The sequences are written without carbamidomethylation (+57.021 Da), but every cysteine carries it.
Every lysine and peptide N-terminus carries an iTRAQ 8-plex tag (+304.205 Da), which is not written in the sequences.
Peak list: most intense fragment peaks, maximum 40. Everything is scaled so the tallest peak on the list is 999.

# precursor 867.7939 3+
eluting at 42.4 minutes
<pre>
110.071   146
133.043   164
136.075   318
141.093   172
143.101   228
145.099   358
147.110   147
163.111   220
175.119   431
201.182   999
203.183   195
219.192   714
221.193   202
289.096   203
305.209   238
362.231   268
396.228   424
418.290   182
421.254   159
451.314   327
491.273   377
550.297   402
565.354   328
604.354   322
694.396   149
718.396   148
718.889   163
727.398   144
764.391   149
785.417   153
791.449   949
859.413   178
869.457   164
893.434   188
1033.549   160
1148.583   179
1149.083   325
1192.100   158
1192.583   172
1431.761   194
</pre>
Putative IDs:
* GELGGSLDDQKEVDEVFR, 0.99
Modifications: only the fixed ones | Elemental formula: C98[13C]14H181N29[15N]2O39 | Calculated monoisotopic mass: 2600.3543 Da | Error: +2.1 ppm | Intensity explained: 28% | Bonds covered: 11 of 17 | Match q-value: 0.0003 | Measured neutral mass: 2600.360 Da | Residues the ladder does not order: S6-D8, Q10-K11, V13-D14, V16-F17
Ion assignments:
175.119	y(1)
362.231	b(1)
421.254	y(3)
491.273	b(2)
550.297	y(4)
604.354	b(3)
718.396	b(5)
718.889	y(9)-NH3++
727.398	y(9)++
764.391	y(6)
893.434	y(7)
1033.549	b(8)
1148.583	b(9)

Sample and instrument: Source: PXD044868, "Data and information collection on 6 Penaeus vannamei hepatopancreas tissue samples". This sample is of Penaeus vannamei origin. Sample conditions: material: hepatopancreas; treatment: white spot syndrome virus infection; time: 12 h post infection. Enzyme used for proteolysis: trypsin. The spectra were recorded on Q Exactive HF.